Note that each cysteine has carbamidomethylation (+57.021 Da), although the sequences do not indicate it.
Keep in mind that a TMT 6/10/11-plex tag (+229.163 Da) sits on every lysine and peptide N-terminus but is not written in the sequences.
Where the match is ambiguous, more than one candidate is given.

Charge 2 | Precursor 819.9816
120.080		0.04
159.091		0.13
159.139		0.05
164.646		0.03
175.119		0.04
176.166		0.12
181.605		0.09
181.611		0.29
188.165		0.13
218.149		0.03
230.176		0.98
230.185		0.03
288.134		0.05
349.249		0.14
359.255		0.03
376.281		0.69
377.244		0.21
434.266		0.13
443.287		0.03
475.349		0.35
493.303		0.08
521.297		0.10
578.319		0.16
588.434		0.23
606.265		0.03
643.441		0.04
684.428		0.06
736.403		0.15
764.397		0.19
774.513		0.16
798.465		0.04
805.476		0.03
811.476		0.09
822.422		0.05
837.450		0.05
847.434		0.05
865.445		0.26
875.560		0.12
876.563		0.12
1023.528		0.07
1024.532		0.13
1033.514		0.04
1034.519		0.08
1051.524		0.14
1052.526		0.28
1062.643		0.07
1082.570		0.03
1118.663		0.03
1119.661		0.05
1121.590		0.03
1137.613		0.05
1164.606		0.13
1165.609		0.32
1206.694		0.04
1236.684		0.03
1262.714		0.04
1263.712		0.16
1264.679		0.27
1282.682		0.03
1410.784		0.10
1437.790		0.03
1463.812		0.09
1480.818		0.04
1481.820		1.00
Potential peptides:
1) FGSGWTWLVK	very high
Modified residues: only the fixed ones
Chemical formula: C75[13C]8H121N15[15N]2O17
Theoretical neutral mass: 1637.9335 Da
Error: +9.2 ppm
Intensity explained: 44%
Bond coverage: 9 of 9
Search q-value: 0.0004
Protein match: Superoxide dismutase [Fe] (sodB, P0AGD5)
Taxon: Escherichia coli
Observed mass: 1637.949 Da
Ions assigned:
- immonium F, 120.080
- immonium W, 159.091
- a1, 349.249
- y1-NH3, 359.255
- y1, 376.281
- b1, 377.244
- b2, 434.266
- y2, 475.349
- a3, 493.303
- b3, 521.297
- b4, 578.319
- y3, 588.434
- a5, 736.403
- b5, 764.397
- y4, 774.513
- precursor-NH3^2, 811.476
- a6, 837.450
- b6-H2O, 847.434
- b6, 865.445
- y5, 875.560
- y5+i, 876.563
- a7, 1023.528
- b7-H2O, 1033.514
- b7, 1051.524
- y7, 1118.663
- b8, 1164.606
- y9, 1262.714

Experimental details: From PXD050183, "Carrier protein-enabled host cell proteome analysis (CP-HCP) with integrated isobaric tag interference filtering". Sample species: Escherichia coli. The sample: strain: DH5-alpha; material: cell lysate digest; medium: LB broth. Digestion enzyme: trypsin. Acquisition details: instrument Orbitrap Fusion, fragmentation HCD.